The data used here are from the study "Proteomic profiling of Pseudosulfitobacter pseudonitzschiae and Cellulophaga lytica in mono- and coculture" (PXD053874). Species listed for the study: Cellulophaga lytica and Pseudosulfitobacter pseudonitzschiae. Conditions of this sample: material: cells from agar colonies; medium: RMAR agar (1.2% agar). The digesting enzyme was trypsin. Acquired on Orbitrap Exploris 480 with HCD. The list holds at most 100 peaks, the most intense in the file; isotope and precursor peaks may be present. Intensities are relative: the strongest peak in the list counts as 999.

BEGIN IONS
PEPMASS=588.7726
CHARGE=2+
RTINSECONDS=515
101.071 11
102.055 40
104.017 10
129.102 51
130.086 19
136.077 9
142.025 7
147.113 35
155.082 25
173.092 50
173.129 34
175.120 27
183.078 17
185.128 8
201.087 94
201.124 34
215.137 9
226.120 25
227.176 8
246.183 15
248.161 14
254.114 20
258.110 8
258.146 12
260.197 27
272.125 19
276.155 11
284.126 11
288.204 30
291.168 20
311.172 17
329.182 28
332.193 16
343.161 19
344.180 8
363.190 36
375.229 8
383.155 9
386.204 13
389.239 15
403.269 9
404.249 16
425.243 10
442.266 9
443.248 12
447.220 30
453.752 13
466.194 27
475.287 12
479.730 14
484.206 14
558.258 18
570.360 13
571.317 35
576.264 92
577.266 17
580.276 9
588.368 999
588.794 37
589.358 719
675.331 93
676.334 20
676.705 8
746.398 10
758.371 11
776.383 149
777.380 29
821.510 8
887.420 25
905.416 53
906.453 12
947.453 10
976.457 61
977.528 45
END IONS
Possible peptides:
1) EAAETVEDNAK (99%)
Monoisotopic mass: 1175.5306 Da
Mass error: +0.0 ppm
Intensity explained: 29%
Precursor neutral mass: 1175.531 Da
Fragment matches: 147.11: y1, 332.19: y3, 447.22: y4, 576.26: y5, 675.33: y6, 776.38: y7, 905.42: y8, 976.46: y9, 201.09: b2, 272.13: b3, 129.10: y1-18, 130.09: y1-17, 201.12: y2-17, 558.26: y5-18, 758.37: y7-18, 887.42: y8-18, 479.73: y9-18(2+), 183.08: b2-18, 254.11: b3-18, 383.16: b4-18, 484.21: b5-18, 102.06: a1, 173.09: a2, 577.27: y5 13C, 676.33: y6 13C, 777.38: y7 13C